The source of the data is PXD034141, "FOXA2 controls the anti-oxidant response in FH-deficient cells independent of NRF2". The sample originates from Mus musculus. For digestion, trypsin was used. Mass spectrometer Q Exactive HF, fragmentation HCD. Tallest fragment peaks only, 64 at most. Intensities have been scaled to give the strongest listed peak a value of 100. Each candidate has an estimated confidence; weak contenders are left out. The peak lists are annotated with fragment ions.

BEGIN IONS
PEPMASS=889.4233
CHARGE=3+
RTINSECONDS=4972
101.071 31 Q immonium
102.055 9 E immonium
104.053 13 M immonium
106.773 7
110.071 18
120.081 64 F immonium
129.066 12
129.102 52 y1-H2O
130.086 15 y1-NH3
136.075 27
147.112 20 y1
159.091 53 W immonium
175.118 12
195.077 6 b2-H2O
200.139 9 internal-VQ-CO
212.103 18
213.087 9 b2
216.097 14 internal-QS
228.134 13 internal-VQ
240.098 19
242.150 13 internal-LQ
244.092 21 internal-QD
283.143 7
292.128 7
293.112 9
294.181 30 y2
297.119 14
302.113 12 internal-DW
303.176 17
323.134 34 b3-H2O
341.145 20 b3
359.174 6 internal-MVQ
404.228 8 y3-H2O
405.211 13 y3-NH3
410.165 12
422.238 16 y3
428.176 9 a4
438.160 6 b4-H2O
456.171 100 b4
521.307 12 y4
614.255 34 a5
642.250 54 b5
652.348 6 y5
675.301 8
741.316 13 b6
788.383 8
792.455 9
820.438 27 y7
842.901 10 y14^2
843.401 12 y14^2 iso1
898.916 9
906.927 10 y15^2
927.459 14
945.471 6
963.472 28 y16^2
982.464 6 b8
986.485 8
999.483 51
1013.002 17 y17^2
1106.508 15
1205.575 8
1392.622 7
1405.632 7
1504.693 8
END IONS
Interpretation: (pyro)-QTQDWVLQSFEETRDPAMVQFK
Match confidence: very high
Not ruled out: nothing close
PTMs: cyclisation to pyroglutamate on the N-terminus
Formula: C119H176N30O38S
Calculated mass: 2665.2483 Da
Precursor error: -0.1 ppm
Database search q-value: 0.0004
From protein: Cingulin (Cgn, P59242)
Protein positions: 260-281
Protein's organism: Mus musculus